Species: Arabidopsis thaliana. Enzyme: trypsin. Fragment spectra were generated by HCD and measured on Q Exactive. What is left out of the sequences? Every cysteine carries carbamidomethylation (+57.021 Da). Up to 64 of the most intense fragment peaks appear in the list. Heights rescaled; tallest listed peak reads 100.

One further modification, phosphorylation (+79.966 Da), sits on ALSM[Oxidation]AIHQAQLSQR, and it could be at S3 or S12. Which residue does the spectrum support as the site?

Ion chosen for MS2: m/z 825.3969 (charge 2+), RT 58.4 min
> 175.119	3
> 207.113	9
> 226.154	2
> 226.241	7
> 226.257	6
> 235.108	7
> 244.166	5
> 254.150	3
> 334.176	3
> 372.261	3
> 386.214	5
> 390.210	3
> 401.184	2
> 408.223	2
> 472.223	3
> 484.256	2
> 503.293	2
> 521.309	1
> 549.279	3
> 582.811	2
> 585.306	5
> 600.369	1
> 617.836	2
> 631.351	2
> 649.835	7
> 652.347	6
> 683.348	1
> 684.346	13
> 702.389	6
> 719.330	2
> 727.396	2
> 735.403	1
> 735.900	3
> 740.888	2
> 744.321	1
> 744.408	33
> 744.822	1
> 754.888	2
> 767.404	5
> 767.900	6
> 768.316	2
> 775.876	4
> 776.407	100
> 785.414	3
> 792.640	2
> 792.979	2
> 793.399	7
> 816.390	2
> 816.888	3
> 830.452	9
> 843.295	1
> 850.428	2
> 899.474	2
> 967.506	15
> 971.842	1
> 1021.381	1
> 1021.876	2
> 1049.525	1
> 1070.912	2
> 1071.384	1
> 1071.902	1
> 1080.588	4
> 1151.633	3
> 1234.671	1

Placement on S3 fits y11++ at 649.835, y7 at 830.452 and y8 at 967.506; placement on S12 does not. The residue carrying it is S3: ALS[Phospho]M[Oxidation]AIHQAQLSQR.

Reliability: confident, 99%
Labelled peaks: y1 (175.119), b3-H3PO4 (254.150), y3 (390.210), b4-H3PO4 (401.184), b5-H3PO4 (472.223), y8++ (484.256), y4 (503.293), b6-H3PO4 (585.306), y11-CH4SO++ (617.836), y5 (631.351), y11++ (649.835), y12-H3PO4++ (684.346), y6 (702.389), y13-H3PO4++ (740.888), prec-H3PO4++ (776.407), prec-CH4SO++ (793.399), prec-H2O++ (816.390), prec-NH3++ (816.888), y7 (830.452), b8-H3PO4 (850.428), y8 (967.506), b10-H3PO4 (1049.525), y9 (1080.588), y10 (1151.633), y11-CH4SO (1234.671)